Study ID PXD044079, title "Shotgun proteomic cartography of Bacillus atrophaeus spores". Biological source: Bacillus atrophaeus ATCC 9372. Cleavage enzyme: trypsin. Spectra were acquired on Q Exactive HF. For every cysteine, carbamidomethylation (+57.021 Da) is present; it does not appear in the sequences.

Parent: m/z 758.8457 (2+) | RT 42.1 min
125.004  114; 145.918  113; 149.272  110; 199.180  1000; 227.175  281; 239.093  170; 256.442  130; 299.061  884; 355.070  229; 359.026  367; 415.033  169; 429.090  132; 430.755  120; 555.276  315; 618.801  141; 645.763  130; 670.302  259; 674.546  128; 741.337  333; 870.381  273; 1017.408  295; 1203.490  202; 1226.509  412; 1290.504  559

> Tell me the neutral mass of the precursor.
Take the m/z, subtract 1.00728, multiply what remains by 2, and you get 1515.677 Da.

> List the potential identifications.
* IISGEM(+15.99)EADSGTYK 99%

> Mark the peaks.
mz,ion
555.276,y5
670.302,y6
741.337,y7
870.381,y8
1017.408,y9
1203.490,y11
1290.504,y12
645.763,y12++
227.175,b2
1226.509,y12-CH4SO
199.180,a2

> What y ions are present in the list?
y5, y6, y7, y8, y9, y11 and y12.